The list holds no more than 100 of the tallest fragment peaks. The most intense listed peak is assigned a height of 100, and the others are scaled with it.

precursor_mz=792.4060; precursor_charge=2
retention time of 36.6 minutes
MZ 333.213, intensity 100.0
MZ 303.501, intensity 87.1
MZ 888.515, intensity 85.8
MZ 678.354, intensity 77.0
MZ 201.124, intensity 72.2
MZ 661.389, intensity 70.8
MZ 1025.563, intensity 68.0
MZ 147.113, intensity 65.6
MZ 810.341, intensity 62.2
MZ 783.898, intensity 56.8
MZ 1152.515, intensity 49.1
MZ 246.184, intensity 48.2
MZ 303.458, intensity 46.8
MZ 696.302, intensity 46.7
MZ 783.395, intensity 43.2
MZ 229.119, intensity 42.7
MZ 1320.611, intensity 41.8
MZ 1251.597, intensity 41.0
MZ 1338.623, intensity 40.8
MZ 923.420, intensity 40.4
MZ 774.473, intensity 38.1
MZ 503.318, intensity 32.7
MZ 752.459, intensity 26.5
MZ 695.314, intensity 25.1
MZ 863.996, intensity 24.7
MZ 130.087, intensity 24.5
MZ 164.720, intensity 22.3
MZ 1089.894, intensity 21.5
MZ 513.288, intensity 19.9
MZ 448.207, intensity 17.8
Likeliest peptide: DISDQHNLGTAVSVK
Assignment confidence: 99%
Modifications: none; Calculated monoisotopic mass: 1582.7951 Da; Precursor mass error: +1.5 ppm; Matched intensity: 81%; Cleavages seen: 10 of 14; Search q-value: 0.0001; From protein: Eukaryotic translation initiation factor 3 subunit C (eIF3c, A1ZAX1); Species: Drosophila melanogaster; Observed mass: 1582.797 Da; Order taken from the database: D1-I2, S3-Q5, G9-T10
Fragment matches: y3 = 333.213 | y9 = 888.515 | y13^2 = 678.354 | a2 = 201.124 | y7 = 661.389 | y10 = 1025.563 | y1 = 147.113 | b7 = 810.341 | parent-NH3^2 = 783.898 | b11 = 1152.515 | y2 = 246.184 | b6 = 696.302 | parent-H2O^2 = 783.395 | b2 = 229.119 | b13-H2O = 1320.611 | b12 = 1251.597 | b13 = 1338.623 | b8 = 923.420 | y8 = 774.473 | y5 = 503.318 | y1-NH3 = 130.087 | y10^2 = 513.288

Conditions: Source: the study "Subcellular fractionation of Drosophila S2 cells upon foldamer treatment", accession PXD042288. The origin of the sample is Drosophila melanogaster. Sample conditions: material: cultured cells; medium: Schneider's Drosophila medium; time: 48 h. Peptides were generated by digestion with trypsin. Which instrument and fragmentation? Q Exactive HF and HCD.